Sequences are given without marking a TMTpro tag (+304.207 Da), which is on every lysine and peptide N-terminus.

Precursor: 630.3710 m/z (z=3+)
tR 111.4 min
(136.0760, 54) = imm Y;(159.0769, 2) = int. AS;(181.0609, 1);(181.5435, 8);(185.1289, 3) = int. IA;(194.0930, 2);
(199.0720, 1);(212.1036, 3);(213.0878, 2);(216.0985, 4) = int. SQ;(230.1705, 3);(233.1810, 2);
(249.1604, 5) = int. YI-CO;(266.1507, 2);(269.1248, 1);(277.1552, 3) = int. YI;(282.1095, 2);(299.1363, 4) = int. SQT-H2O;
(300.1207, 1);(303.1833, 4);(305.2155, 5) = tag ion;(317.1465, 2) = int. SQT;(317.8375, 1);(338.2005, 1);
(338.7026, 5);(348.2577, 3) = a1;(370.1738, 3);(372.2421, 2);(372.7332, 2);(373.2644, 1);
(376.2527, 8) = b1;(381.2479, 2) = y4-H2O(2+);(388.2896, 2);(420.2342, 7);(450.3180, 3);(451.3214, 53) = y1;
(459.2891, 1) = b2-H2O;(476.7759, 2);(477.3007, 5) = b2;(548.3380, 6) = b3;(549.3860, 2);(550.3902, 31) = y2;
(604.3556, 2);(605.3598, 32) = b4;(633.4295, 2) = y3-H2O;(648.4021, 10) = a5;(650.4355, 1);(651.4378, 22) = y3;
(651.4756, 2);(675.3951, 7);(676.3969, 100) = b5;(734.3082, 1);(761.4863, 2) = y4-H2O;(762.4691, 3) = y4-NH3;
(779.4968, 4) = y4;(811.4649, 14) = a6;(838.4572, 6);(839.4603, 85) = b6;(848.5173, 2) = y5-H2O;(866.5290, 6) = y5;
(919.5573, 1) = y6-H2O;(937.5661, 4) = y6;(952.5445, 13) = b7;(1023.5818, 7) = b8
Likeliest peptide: ATAGAYIASQTVK (0.99)
Mods: only the fixed ones; Calculated mass: 1888.0915 Da; Error: -0.2 ppm; Matched intensity: 85%; Backbone bonds with an ion: 12 of 12; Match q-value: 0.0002; Protein match: Proteasome subunit beta type-5 (Psmb5, O55234); Residues: 79-91; Organism: Mus musculus; Precursor neutral mass: 1888.091 Da; Order taken from the database: none

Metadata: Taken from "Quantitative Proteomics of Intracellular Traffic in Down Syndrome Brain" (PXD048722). organism=Mus musculus. The sample: strain: Ts65Dn x B6C3F1 offspring; material: cerebral cortex synaptic fraction; extract: Triton-insoluble synaptic fraction. Proteins were digested with trypsin. MS/MS acquired on Orbitrap Fusion.